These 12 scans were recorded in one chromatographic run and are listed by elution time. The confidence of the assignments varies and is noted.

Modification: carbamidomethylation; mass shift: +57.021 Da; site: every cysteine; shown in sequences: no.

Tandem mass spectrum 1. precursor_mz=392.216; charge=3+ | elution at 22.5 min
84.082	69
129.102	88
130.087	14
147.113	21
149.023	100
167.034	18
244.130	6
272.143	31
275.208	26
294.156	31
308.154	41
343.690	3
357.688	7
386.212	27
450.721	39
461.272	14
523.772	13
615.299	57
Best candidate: TYRGHVADKK
Conf.: highly likely
Share of listed intensity explained: 73%
Backbone bonds with an ion: 4 of 9
Neutral mass: 1173.626 Da
Order not fixed by the main ion series: T1-H5, A7-D8
Ion assignments:
84.082 → imm. K-NH3
129.102 → y1-H2O
130.087 → y1-NH3
147.113 → y1
244.130 → internal DK
275.208 → y2
294.156 → internal GHV
308.154 → b5²⁺
357.688 → b6²⁺
386.212 → p-H2O³⁺
450.721 → b8²⁺
461.272 → y4
615.299 → b5

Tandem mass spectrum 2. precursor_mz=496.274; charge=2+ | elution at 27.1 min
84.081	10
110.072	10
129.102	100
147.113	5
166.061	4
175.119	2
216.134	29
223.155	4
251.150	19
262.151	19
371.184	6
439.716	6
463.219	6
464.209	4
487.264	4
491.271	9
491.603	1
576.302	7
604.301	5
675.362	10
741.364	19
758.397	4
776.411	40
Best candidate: SKTVINSDK
Conf.: almost certain
Share of listed intensity explained: 66%
Backbone bonds with an ion: 5 of 8
Neutral mass: 990.533 Da
Order not fixed by the main ion series: S1-K2, N6-D8
Ion assignments:
84.081 → imm. K-NH3
129.102 → y1-H2O
147.113 → y1
216.134 → b2
463.219 → y4
487.264 → p-H2O²⁺
576.302 → y5
675.362 → y6
758.397 → y7-H2O
776.411 → y7

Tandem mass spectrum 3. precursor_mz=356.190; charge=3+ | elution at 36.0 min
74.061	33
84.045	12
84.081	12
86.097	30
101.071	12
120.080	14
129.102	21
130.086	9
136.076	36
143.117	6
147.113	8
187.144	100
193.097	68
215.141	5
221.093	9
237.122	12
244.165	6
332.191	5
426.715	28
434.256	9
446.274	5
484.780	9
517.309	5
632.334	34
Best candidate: TLGYDGKGQK
Conf.: almost certain
Share of listed intensity explained: 89%
Backbone bonds with an ion: 5 of 9
Neutral mass: 1065.548 Da
Order not fixed by the main ion series: T1-L2, G3-Y4, G6-K7, G8-Q9
Ion assignments:
74.061 → y1²⁺
84.045 → imm. Q-NH3
84.081 → imm. K-NH3
86.097 → imm. L/I
101.071 → imm. Q
129.102 → y1-H2O
130.086 → y1-NH3
136.076 → imm. Y
147.113 → y1
187.144 → a2
193.097 → internal GY-CO
215.141 → b2
221.093 → internal GY
244.165 → a3
332.191 → y3
426.715 → y8²⁺
517.309 → y5
632.334 → y6

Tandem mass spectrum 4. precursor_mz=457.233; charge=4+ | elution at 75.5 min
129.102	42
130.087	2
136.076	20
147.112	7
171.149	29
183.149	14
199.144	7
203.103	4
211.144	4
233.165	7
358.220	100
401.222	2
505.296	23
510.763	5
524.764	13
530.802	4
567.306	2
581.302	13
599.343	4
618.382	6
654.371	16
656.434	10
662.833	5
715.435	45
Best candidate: KLASSETHGHIYLADPS
Conf.: highly likely
Share of listed intensity explained: 14%
Backbone bonds with an ion: 4 of 16
Neutral mass: 1824.903 Da
Order not fixed by the main ion series: K1-H10, L13-D15, P16-S17
Ion assignments:
136.076 → imm. Y
203.103 → y2
524.764 → b10²⁺
581.302 → b11²⁺
662.833 → b12²⁺

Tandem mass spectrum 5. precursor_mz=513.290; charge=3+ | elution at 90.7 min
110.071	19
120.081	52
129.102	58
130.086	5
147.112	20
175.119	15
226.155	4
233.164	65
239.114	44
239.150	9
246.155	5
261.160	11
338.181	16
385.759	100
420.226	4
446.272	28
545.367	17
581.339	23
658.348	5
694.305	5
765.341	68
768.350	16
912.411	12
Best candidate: THVDVTDPKLTALK
Conf.: highly likely
Share of listed intensity explained: 49%
Backbone bonds with an ion: 5 of 13
Neutral mass: 1536.848 Da
Order not fixed by the main ion series: T1-H2, D4-D7, P8-K9, L10-L13
Ion assignments:
110.071 → imm. H
129.102 → y1-H2O
130.086 → y1-NH3
147.112 → y1
239.114 → b2
338.181 → b3
385.759 → y7²⁺
545.367 → y5
768.350 → b7

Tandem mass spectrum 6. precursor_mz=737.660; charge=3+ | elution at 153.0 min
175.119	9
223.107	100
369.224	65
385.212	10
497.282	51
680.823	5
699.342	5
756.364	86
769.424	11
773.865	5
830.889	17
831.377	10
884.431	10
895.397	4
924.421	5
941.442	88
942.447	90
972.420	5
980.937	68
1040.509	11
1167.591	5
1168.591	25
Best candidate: SYGNENWEFEADGLMHRR
Conf.: highly likely
Share of listed intensity explained: 34%
Backbone bonds with an ion: 7 of 17
Neutral mass: 2209.958 Da
Order not fixed by the main ion series: S1-Y2, G3-N4, E8-D12, G13-R17
Ion assignments:
175.119 → y1
223.107 → a2
385.212 → y6²⁺
680.823 → y11²⁺
769.424 → y6
773.865 → y12²⁺
830.889 → y13²⁺
895.397 → y14²⁺
972.420 → y16-NH3²⁺
980.937 → y16²⁺

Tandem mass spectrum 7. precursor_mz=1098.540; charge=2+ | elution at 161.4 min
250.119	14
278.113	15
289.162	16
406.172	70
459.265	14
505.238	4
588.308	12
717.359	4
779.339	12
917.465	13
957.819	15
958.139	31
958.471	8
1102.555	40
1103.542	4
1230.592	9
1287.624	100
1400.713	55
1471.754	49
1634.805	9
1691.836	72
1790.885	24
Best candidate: NYQVGYALGQGQSLEEAVNR
Conf.: almost certain
Share of listed intensity explained: 90%
Backbone bonds with an ion: 14 of 19
Neutral mass: 2195.065 Da
Order not fixed by the main ion series: N1-Y2, G11-Q12, S13-L14, A17-V18, N19-R20
Ion assignments:
250.119 → a2
278.113 → b2
289.162 → y2
406.172 → b3
459.265 → y4
505.238 → b4
588.308 → y5
717.359 → y6
779.339 → b7-NH3
917.465 → y8
1102.555 → y10
1230.592 → y11
1287.624 → y12
1400.713 → y13
1471.754 → y14
1634.805 → y15
1691.836 → y16
1790.885 → y17

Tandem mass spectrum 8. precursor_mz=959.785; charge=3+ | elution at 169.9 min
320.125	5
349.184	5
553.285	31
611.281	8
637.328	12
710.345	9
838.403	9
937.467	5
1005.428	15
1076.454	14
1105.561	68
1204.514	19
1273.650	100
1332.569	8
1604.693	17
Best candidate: DGFMAAHFQAQQSGQPAPAVQVFDSSR
Conf.: highly likely
Share of listed intensity explained: 100%
Backbone bonds with an ion: 12 of 26
Neutral mass: 2876.333 Da
Order not fixed by the main ion series: D1-F3, M4-Q9, S13-Q15, P16-A17, P18-A19, F23-D24, S25-R27
Ion assignments:
320.125 → b3
349.184 → y3
553.285 → y10²⁺
611.281 → y5
637.328 → y12²⁺
710.345 → y6
838.403 → y7
937.467 → y8
1005.428 → b9
1076.454 → b10
1105.561 → y10
1204.514 → b11
1273.650 → y12
1332.569 → b12
1604.693 → b15

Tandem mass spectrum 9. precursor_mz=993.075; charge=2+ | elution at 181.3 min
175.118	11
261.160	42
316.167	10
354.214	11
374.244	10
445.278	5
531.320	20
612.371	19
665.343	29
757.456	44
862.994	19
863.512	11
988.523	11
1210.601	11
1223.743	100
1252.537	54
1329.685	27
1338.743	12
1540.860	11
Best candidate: FILATTDPQKLPATILSR
Conf.: highly likely
Share of listed intensity explained: 60%
Backbone bonds with an ion: 6 of 17
Neutral mass: 1984.135 Da
Order not fixed by the main ion series: F1-I2, T5-D7, P8-L11, P12-S17
Ion assignments:
175.118 → y1
261.160 → b2
354.214 → internal PQK
374.244 → b3
445.278 → b4
612.371 → y11²⁺
757.456 → y7
862.994 → y16²⁺
1223.743 → y11
1540.860 → y14

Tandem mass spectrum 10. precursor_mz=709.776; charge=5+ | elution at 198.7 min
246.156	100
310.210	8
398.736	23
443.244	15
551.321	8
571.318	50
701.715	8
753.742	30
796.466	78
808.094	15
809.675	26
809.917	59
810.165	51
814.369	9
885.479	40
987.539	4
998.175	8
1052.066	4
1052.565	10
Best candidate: LPVPKEVCEAYGVEGLEFGREYIIPKPLDAR
Conf.: highly likely
Share of listed intensity explained: 60%
Backbone bonds with an ion: 8 of 30
Neutral mass: 3543.844 Da
Order not fixed by the main ion series: L1-V3, P4-A10, G12-V13, G15-I24, P25-K26, P27-D29, A30-R31
Ion assignments:
246.156 → y2
310.210 → b3
398.736 → y7²⁺
551.321 → internal PVPKE
571.318 → y5
701.715 → y18³⁺
753.742 → y20³⁺
796.466 → y7
808.094 → y21³⁺
987.539 → y17²⁺
1052.066 → y18²⁺

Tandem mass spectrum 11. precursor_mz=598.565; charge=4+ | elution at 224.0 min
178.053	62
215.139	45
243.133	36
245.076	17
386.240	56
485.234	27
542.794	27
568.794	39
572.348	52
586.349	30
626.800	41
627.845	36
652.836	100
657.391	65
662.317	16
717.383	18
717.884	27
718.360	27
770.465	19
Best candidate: IEAGKAYNFEEAANLLASLPAAK
Conf.: highly likely
Share of listed intensity explained: 42%
Backbone bonds with an ion: 7 of 22
Neutral mass: 2390.231 Da
Order not fixed by the main ion series: I1-E2, A3-E11, A13-L15, S18-L19, P20-K23
Ion assignments:
215.139 → a2
243.133 → b2
386.240 → y4
586.349 → y6
626.800 → b11²⁺
657.391 → y7
662.317 → b12²⁺
770.465 → y8

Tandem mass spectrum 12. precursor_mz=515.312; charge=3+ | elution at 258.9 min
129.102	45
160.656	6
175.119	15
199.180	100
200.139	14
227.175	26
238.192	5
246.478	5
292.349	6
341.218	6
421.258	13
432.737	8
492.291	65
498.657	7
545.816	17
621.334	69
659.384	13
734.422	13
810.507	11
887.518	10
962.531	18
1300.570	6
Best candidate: LLNLKDLLEAFVR
Conf.: about even
Runners-up: ILNLKDLLEAFVR - about even
The sequence fits with Ile and with Leu.
Neutral mass: 1542.914 Da
Ion assignments (best match):
175.119 → y1
199.180 → a2
227.175 → b2
341.218 → b3
421.258 → y3
492.291 → y4
545.816 → y9²⁺
621.334 → y5
659.384 → y11²⁺
734.422 → y6
810.507 → b7
962.531 → y8

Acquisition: The sample was taken from Pseudomonas putida KT2440. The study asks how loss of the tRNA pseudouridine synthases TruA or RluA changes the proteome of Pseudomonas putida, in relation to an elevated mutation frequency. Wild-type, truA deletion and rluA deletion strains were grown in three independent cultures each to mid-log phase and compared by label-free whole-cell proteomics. Sample details: strain: PaW85 (KT2440 isogenic); material: whole cells; genotype: truA deletion; medium: M9 glucose + casamino acids; time: mid-log phase. The digestion used trypsin. MS/MS acquired on LTQ Orbitrap XL.